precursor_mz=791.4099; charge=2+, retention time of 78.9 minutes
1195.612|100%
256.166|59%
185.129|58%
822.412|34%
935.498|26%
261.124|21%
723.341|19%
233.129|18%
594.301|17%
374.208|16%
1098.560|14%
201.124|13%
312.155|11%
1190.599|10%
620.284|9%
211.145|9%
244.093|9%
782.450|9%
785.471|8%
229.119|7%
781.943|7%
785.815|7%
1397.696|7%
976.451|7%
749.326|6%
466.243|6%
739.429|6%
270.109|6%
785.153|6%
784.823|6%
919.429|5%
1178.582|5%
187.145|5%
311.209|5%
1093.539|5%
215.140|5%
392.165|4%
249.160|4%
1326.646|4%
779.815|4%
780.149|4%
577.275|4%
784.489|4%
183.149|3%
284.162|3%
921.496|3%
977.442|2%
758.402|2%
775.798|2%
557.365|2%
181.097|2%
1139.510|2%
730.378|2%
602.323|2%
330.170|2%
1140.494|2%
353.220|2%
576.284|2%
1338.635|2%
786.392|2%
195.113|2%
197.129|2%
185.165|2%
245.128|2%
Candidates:
1) ALAMPYLVEQGFSR (0.99)
PTMs: none
Monoisotopic mass: 1580.8021 Da
Share of listed intensity explained: 69%
Bonds covered: 9 of 13
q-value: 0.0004
Observed mass: 1580.805 Da
What each peak is:
- y10, 1195.61
- b3, 256.17
- b2, 185.13
- y7, 822.41
- y8, 935.50
- internal-PY, 261.12
- y6, 723.34
- internal-PY-CO, 233.13
- y5, 594.30
- internal-PYL, 374.21
- y9, 1098.56
- internal-VE-CO, 201.12
- internal-VE, 229.12
- y12, 1397.70
- y4, 466.24
- y10-NH3, 1178.58
- internal-MPY, 392.17
- y11, 1326.65
- y5-NH3, 577.28
- internal-PYLVEQ, 730.38
- internal-PYLVE, 602.32
- y5-H2O, 576.28

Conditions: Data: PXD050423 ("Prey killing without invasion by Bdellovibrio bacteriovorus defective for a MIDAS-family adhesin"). Proteomics of empty E. coli prey bdelloplasts left after predation by a Bdellovibrio bacteriovorus mutant lacking the MIDAS adhesin gene bd0875. The aim was to show that predator proteins secreted during failed invasion remain in the dead prey. A single enriched sample was analysed. Sample details: organism: Escherichia coli prey with Bdellovibrio bacteriovorus predator; strain: B. bacteriovorus HD100 Δbd0875 on E. coli S17-1; material: empty bdelloplasts enriched by Percoll gradient; genotype: predator deletion of bd0875 (MIDAS adhesin). Digestion: trypsin. Instrument and fragmentation method: Q Exactive, HCD.